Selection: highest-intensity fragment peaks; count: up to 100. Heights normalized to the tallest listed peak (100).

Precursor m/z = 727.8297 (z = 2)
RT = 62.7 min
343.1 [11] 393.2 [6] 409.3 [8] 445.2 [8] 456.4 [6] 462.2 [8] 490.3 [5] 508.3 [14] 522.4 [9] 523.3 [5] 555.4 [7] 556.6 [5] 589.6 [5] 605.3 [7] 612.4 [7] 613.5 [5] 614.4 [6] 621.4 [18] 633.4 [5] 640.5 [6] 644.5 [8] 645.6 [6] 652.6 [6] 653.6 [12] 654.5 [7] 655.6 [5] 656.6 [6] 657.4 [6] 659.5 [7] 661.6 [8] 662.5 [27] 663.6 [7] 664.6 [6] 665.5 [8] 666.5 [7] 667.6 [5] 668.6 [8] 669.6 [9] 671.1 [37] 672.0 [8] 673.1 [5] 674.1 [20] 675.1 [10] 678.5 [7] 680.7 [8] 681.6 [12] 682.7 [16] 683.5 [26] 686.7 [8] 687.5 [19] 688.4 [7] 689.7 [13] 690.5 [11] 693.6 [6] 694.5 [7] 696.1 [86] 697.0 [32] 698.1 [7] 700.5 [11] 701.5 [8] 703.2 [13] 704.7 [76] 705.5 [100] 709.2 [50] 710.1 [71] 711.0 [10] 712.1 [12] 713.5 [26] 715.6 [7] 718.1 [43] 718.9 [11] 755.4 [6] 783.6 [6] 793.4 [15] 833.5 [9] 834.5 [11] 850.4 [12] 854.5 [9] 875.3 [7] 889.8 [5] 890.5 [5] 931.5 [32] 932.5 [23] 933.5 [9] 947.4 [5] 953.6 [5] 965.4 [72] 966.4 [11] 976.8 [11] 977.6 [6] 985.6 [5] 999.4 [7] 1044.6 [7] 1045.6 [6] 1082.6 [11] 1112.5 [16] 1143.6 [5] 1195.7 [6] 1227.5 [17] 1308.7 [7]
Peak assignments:
y3 +AFR	393.2
y4 +D	508.3
y5 +I	621.4
y7 +GD	793.4
y8 +G	850.4
y9 +N(+0.98)	965.4
y10 +F	1112.5
y11 +D	1227.5
y11^2+	614.4
y12^2+ +N	671.1
b3 +LND	343.1
b5 +FN(+0.98)	605.3
a4	462.2
y9 M+1	966.4
Candidate: LNDFN(+0.98)GGDIDAFR
Certainty: high, 99%
Modified residues: deamidation on N5 | Formula: C63H91N17O23 | Precursor error: -1.7 ppm | Intensity explained: 17% | Bond coverage: 9 of 12 | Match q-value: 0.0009 | Observed mass: 1453.645 Da | Order not shown by the fragments: G7-D8, A11-R13

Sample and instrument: Digestion was done with trypsin. Instrument = LTQ Orbitrap Velos; fragmentation = CID. The fragment scans are low resolution (about ±0.5 m/z).